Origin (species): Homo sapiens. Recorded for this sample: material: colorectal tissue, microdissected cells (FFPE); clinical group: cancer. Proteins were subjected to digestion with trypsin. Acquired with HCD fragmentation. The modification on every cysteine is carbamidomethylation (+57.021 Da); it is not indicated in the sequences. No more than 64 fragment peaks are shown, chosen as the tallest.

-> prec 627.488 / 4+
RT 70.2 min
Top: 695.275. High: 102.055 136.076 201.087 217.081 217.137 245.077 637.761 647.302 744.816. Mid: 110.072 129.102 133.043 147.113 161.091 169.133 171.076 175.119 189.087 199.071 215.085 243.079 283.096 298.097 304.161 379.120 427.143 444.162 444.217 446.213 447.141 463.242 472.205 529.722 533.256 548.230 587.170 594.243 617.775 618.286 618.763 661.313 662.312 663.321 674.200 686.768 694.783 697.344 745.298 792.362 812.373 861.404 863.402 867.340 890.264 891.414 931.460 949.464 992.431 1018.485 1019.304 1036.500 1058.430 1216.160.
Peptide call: HCECSTDEVN[Deamidated]SEDMDAYCRK
How sure: 0.98
Monoisotopic mass: 2505.9141 Da
Cleavages seen: 15 of 19
Protein's organism: Homo sapiens
Neutral mass: 2505.923 Da
Marked peaks: 102.055 (immonium E); 110.072 (immonium H); 129.102 (y1-H2O); 133.043 (immonium C(cam)); 136.076 (immonium Y); 147.113 (y1); 161.091 (int. ST-CO); 171.076 (int. ST-H2O); 189.087 (int. ST); 199.071 (int. TD-H2O); 217.081 (int. TD); 245.077 (int. DE); 298.097 (b2); 379.120 (b6-H2O++); 427.143 (b3); 446.213 (y3-NH3); 463.242 (y3); 472.205 (y7++); 529.722 (y8++); 587.170 (b4); 594.243 (y9++); 637.761 (y10++); 674.200 (b5); 686.768 (y11-NH3++); 695.275 (y11++); 697.344 (y5); 744.816 (y12++); 812.373 (y6); 890.264 (b7); 1019.304 (b8); 1058.430 (y8)